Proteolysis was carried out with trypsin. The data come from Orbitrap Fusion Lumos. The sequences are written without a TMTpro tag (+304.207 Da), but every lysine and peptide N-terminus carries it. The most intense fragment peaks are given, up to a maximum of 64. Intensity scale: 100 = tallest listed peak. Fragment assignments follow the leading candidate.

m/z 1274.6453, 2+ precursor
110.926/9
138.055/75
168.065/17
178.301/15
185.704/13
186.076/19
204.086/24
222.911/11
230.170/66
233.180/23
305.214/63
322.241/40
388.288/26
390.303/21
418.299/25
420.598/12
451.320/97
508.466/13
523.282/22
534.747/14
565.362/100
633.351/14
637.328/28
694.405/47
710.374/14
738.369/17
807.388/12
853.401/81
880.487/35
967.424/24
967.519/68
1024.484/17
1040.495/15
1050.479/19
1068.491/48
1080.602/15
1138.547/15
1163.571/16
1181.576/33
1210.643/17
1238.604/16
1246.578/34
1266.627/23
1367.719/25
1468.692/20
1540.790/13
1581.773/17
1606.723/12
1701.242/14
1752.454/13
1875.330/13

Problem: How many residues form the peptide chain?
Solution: 16 residues long.

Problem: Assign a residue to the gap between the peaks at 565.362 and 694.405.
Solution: The spacing comes out at 129.043. That corresponds to glutamate (E), residue mass 129.043.

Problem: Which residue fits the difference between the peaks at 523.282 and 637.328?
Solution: The step is 114.046; asparagine (N) has residue mass 114.043 and matches it.

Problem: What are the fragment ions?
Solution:
ion	m/z
y1 +K	451.32
y2 +N	565.36
y3 +E	694.41
y4 +W	880.49
y5 +S	967.52
y6 +I	1080.60
y9 +GTE	1367.72
b1 +W(diox)	523.28
b2 +N	637.33
b3 +T	738.37
b4 +D	853.40
b6 +NT	1068.49
b7 +L	1181.58
b8 +G	1238.60
b10 +TE	1468.69
b11 +I	1581.77
b6-18	1050.48
b7-18	1163.57
a3	710.37
a6	1040.50
tag ion	305.21

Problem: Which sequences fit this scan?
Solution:
1. W(diox)NTDNTLGTEISWENK	0.90

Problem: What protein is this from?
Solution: Non-selective voltage-gated ion channel VDAC3 (Vdac3, Q60931), residues 75 to 90.